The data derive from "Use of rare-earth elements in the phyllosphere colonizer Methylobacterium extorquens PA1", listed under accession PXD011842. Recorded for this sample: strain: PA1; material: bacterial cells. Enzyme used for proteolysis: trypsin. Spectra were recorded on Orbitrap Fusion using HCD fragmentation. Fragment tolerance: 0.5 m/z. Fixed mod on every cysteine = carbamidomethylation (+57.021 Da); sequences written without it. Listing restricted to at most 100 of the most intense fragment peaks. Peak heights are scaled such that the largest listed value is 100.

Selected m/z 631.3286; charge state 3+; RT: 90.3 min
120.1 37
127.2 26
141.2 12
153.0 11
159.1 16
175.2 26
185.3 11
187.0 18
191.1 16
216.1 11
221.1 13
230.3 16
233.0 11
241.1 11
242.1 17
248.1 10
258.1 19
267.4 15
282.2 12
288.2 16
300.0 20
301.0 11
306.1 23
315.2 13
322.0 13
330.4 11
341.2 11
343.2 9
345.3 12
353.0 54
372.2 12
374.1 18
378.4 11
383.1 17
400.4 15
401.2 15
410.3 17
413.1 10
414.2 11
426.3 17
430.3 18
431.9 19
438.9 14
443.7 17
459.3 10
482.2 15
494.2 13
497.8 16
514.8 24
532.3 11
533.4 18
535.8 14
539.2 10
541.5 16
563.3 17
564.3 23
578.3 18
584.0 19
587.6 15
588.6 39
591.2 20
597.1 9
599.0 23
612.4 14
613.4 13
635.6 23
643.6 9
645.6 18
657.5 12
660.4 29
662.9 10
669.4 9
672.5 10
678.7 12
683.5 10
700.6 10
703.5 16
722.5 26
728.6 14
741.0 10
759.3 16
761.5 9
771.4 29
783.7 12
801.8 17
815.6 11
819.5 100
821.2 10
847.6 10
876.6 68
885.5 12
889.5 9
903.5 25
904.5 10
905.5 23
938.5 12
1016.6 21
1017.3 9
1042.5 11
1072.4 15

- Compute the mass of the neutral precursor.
  From (m/z − 1.00728) × 3 we get 1890.964 Da.

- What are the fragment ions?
  819.5: y7; 876.6: y8; 120.1: Imm-F; 660.4: b5; 175.2: y1; 722.5: y6; 903.5: b8; 564.3: y4; 1016.6: b9; 563.3: b4; 288.2: y2; 159.1: Imm-W; 438.9: y8^2; 904.5: b8+i

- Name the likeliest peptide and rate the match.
  FWNDPVSGIGPSAYLIR
Confidence in the match: 0.99
Not ruled out: none in contention

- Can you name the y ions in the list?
  y1, y2, y4, y6, y7 and y8.

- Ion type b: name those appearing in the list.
  b4, b5, b8 and b9.

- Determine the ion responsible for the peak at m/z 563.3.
  m/z 563.3 is assigned as b4, that is, the first 4 residues (FWND), charge 1+.